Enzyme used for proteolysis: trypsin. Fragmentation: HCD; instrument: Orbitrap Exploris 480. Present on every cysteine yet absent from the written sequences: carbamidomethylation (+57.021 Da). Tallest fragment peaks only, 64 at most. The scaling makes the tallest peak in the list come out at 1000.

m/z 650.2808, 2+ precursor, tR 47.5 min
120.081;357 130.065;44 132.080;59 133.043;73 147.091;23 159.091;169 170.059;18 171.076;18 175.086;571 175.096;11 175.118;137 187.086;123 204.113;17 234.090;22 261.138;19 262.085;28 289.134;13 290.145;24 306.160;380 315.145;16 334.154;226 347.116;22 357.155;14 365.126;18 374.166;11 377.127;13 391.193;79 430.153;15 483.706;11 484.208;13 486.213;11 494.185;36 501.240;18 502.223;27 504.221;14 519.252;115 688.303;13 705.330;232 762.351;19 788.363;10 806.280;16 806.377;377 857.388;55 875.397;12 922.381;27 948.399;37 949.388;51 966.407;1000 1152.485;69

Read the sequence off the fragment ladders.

Neutral mass 1298.547 Da (precursor m/z 650.2808, 2+).

Series: y; read from: C-terminus; start: water plus a proton (19.018):
y1 175.118: +156.100 = R
y2 290.145: +115.027 = D
y3 391.193: +101.048 = T
y4 519.252: +128.059 = Q
y5 705.330: +186.078 = W
y6 806.377: +101.047 = T
y7 966.407: +160.030 = C(+57.02)
y8 1152.485: +186.078 = W
Gap between the last y ion and the whole peptide (MH+): 147.07 = F

b series, reading in from the N-terminus, initial value a proton (1.007):
b2 334.154: +333.147 = maybe F + W; order not shown
b3 494.185: +160.031 = C(+57.02)

Match: FWCTWQTDR, calculated mass 1298.550 Da.

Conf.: very high, 99%
Annotation:
mz,ion
175.118,y1
290.145,y2
391.193,y3
519.252,y4
705.330,y5
806.377,y6
966.407,y7
483.706,y7++
1152.485,y8
334.154,b2
494.185,b3
374.166,y3-NH3
501.240,y4-H2O
502.223,y4-NH3
688.303,y5-NH3
788.363,y6-H2O
948.399,y7-H2O
949.388,y7-NH3
306.160,a2
234.090,CT-CO internal
262.085,CT internal
315.145,WQ internal
347.116,WC internal
120.081,Imm-F
133.043,Imm-C(cam)
159.091,Imm-W
484.208,y7++ M+1